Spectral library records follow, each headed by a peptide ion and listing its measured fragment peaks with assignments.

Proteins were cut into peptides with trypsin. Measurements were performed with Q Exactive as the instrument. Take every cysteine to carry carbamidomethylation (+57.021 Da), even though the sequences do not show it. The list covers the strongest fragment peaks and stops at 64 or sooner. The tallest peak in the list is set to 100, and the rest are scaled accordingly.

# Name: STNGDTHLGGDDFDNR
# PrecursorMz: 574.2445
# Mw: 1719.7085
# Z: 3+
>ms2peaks
110.07 , 42
112.09 , 4 "imm. R-NH3"
112.21 , 2
116.07 , 80
120.08 , 11 "imm. F"
129.10 , 2
136.08 , 2
143.08 , 35
150.07 , 2
158.09 , 2 "y1-NH3"
161.09 , 38 "a2"
167.09 , 1
171.08 , 12 "b2-H2O"
172.07 , 4 "int. NG"
175.12 , 11 "y1"
181.06 , 2
189.09 , 17 "b2"
195.09 , 4
211.12 , 5 "int. TH-CO"
223.16 , 7 "int. HL-CO"
230.08 , 2 "int. DN"
235.11 , 2
238.08 , 2
239.11 , 12 "int. TH"
251.15 , 7 "int. HL"
253.09 , 1
270.07 , 1
272.14 , 10 "y2-NH3"
289.16 , 79 "y2"
336.17 , 1
352.20 , 4 "int. THL"
354.14 , 2 "int. DTH"
370.13 , 2
383.17 , 3
393.15 , 2
404.19 , 7 "y3"
411.16 , 6 "y7-NH3^2"
479.20 , 2
480.18 , 7
490.17 , 2
491.15 , 1
496.25 , 3
497.21 , 7
507.20 , 4
508.18 , 7
524.25 , 2
525.20 , 7
534.23 , 2 "y4-NH3"
551.26 , 27 "y4"
581.25 , 2
621.27 , 2
623.78 , 3 "y11^2"
638.29 , 2
666.28 , 15 "y5"
709.80 , 2 "y13^2"
749.30 , 2
758.31 , 3 "y14-NH3^2"
781.29 , 2
838.33 , 12 "y7"
877.33 , 5
895.35 , 100 "y8"
1008.44 , 52 "y9"
1145.49 , 19 "y10"
1533.63 , 5
Reliability: 99%

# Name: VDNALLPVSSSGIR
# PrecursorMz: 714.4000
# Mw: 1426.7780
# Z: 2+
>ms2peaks
101.07 , 6
102.06 , 6
115.09 , 9
116.07 , 2
120.08 , 12
129.10 , 10
130.09 , 3
136.08 , 26
143.12 , 3
147.11 , 6
155.08 , 4
157.13 , 3
158.09 , 9 "y1-NH3"
173.09 , 3
174.06 , 4
175.12 , 18 "y1"
183.08 , 4
199.11 , 9
201.12 , 3
213.09 , 3
215.10 , 3 "b2"
217.14 , 7
227.10 , 9
230.08 , 3
249.16 , 7
259.09 , 4
284.13 , 3
288.20 , 3 "y2"
291.11 , 3
299.17 , 4 "int. NAL"
301.12 , 26 "int. DNA"
301.15 , 3 "a3"
316.13 , 8
329.15 , 8 "b3"
343.21 , 5
369.18 , 4
369.25 , 3
371.17 , 3
381.18 , 6
400.18 , 9 "b4"
414.20 , 8 "int. DNAL"
442.48 , 3
468.25 , 6
531.32 , 4
543.29 , 3
556.28 , 3
606.32 , 2 "y6"
632.37 , 13
651.29 , 9
671.35 , 4
751.36 , 3
785.42 , 4 "y8-NH3"
795.44 , 10
802.44 , 100 "y8"
818.41 , 12
848.40 , 13
915.53 , 26 "y9"
947.45 , 4
996.48 , 5
1014.50 , 5
1028.61 , 7 "y10"
1044.50 , 23
1110.55 , 7
1346.71 , 3
Reliability: 99%